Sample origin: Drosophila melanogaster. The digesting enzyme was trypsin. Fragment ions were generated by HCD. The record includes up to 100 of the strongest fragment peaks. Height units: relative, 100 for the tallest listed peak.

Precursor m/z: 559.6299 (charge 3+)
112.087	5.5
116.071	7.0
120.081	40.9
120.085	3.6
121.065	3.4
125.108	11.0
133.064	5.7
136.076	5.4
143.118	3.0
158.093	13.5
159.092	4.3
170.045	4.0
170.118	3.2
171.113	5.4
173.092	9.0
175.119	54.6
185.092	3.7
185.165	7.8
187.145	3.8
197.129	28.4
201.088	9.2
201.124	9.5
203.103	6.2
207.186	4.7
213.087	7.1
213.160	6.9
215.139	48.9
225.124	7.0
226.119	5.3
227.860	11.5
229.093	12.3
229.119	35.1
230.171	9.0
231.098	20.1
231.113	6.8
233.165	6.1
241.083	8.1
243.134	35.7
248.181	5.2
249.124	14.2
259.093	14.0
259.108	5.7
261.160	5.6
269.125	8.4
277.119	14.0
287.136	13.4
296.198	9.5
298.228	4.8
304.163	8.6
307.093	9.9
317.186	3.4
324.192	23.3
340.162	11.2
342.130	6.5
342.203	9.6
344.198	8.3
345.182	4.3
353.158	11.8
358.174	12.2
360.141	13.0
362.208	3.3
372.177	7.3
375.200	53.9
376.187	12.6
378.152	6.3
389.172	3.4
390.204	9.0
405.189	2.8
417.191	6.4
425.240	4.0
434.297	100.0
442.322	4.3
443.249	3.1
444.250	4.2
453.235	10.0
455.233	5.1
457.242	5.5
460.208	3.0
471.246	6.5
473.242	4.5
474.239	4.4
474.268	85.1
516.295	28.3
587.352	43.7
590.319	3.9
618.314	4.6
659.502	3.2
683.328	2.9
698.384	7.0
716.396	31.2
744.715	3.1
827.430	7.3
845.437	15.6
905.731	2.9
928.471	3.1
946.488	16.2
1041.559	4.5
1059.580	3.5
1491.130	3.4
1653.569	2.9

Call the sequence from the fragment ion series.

The precursor's neutral mass is 1675.868 Da, given m/z 559.6299 and charge 3+.

Start at 19.018 (water plus a proton) and follow the y series from the C-terminus:
y1 175.119: +156.101 = R
y2 304.163: +129.044 = E
y3 375.200: +71.037 = A
y4 474.268: +99.068 = V
y5 587.352: +113.084 = L/I
y6 716.396: +129.044 = E
y7 845.437: +129.041 = E
y8 946.488: +101.051 = T
y9 1059.580: +113.092 = L/I
Intact peptide (MH+) less the final y ion: 617.30 = an unresolved gap

b ions: N-terminus first, starting mass one proton (1.007):
b2 243.134: +242.127 = tentatively E + L/I, order unknown
b3 342.203: +99.069 = V
b4 471.246: +129.043 = E
b5 618.314: +147.068 = F

These steps get as far as [gap 242.127]VEFLTEELVAER, leaving the gaps open. L stands for leucine or isoleucine, which have the same mass.

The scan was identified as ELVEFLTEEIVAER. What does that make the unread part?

EL accounts for the 242.127 gap (calc. 242.127).
Total: 1675.867 Da calculated, 1675.868 Da from the precursor.

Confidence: high
Fragment matches: 112.09 = imm R-NH3, 120.08 = imm F, 143.12 = internal VA-CO, 158.09 = y1-NH3, 171.11 = internal VA, 173.09 = internal AE-CO, 175.12 = y1, 185.17 = internal LV-CO, 201.09 = internal AE, 201.12 = internal VE-CO, 203.10 = internal TE-CO, 213.09 = internal TE-H2O, 213.16 = internal LV, 215.14 = a2, 225.12 = b2-H2O, 229.12 = internal VE, 231.10 = internal TE, 233.17 = internal FL-CO, 241.08 = internal EE-H2O, 243.13 = b2, 249.12 = internal EF-CO, 259.09 = internal EE, 259.11 = internal EF-H2O, 261.16 = internal FL, 277.12 = internal EF, 287.14 = y2-NH3, 304.16 = y2, 324.19 = b3-H2O, 342.13 = internal TEE-H2O, 342.20 = b3, 344.20 = internal FLT-H2O, 358.17 = y3-NH3, 360.14 = internal TEE, 362.21 = internal FLT, 372.18 = internal EEI, 375.20 = y3, 376.19 = internal VEF, 390.20 = internal EFL, 443.25 = a4, 453.24 = b4-H2O, 457.24 = y4-NH3, 471.25 = b4, 474.27 = y4, 587.35 = y5, 590.32 = a5, 618.31 = b5, 698.38 = y6-H2O, 716.40 = y6, 827.43 = y7-H2O, 845.44 = y7, 928.47 = y8-H2O, 946.49 = y8, 1041.56 = y9-H2O, 1059.58 = y9